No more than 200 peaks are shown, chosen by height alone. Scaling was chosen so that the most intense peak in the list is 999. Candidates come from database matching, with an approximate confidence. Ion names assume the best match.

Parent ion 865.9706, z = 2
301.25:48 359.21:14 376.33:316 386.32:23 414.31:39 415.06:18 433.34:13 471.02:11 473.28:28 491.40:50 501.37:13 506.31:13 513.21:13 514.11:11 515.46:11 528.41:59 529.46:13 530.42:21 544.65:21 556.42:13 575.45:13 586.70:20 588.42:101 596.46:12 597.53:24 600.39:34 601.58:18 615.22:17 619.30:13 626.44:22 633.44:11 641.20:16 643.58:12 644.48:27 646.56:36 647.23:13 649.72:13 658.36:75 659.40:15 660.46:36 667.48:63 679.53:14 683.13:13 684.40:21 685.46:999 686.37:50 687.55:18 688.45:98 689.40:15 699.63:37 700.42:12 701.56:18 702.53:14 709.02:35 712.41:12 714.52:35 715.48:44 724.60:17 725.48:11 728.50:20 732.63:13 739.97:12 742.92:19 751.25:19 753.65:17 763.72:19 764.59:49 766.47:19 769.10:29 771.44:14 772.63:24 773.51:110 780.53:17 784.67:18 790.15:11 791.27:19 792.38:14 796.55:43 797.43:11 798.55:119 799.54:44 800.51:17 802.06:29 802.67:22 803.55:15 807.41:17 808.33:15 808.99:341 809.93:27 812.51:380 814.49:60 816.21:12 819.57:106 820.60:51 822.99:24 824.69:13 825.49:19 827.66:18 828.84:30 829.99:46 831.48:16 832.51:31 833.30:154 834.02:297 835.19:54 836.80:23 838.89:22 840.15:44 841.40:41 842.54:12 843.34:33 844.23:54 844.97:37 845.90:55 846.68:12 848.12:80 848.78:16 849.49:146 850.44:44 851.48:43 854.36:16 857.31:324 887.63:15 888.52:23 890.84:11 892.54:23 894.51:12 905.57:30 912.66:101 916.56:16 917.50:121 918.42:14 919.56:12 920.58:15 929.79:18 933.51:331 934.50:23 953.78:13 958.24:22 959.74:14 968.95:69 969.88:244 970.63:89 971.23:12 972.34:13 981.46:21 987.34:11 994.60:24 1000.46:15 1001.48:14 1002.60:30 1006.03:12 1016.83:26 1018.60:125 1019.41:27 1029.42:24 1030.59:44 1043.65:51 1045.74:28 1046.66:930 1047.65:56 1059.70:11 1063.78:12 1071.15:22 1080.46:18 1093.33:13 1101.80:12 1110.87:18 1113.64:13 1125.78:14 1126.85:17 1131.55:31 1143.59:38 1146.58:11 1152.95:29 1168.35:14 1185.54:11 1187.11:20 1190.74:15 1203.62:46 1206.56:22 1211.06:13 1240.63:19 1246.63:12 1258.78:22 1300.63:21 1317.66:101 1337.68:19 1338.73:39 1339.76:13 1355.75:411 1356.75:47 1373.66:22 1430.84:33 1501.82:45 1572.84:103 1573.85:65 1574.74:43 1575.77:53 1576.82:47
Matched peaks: 376.33 y1 +K[TMT6plex], 491.40 y2 +D, 588.42 y3 +P, 685.46 y4 +P, 798.55 y5 +L, 912.66 y6 +N, 1043.65 y7 +M, 1203.62 y8 +C[Carbamidomethyl], 1317.66 y9 +N, 1430.84 y10 +L, 301.25 b1 +[TMT6plex]-A, 414.31 b2 +L, 528.41 b3 +N, 688.45 b4 +C[Carbamidomethyl], 819.57 b5 +M, 933.51 b6 +N, 1046.66 b7 +L, 1143.59 b8 +P, 1355.75 b10 +PD, 667.48 y4-H2O, 1338.73 b10-NH3, 386.32 a2, 660.46 a4, 1018.60 a7, 857.31 prec-H2O^2, 529.46 b3+i, 686.37 y4+i, 689.40 b4+i, 799.54 y5+i, 820.60 b5+i, 934.50 b6+i, 1047.65 b7+i, 1339.76 b10-NH3+i, 1356.75 b10+i
Interpretation: [TMT6plex]-ALNC[Carbamidomethyl]MNLPPDK[TMT6plex]
Match confidence: very strong, 99%
Chemical formula: C69[13C]8H129N17[15N]2O21S2 | Intensity explained: 47% | Protein match: Formin-like protein 1 (FMNL1, O95466) | Species: Homo sapiens | Precursor neutral mass: 1729.927 Da

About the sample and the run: This one is from Homo sapiens. The sample: run type: fraction series; strain: Jurkat; material: cells; health: T-cell acute lymphoblastic leukemia cell line; time: 4 hours; tmt channels: vehicle (DMSO) x3, ALV1 1 µM, ALV2 1 µM; fraction: 19. Digestion: trypsin. Mass spectrometer Orbitrap Fusion Lumos, fragmentation CID. Fragment tolerance: 0.5 m/z.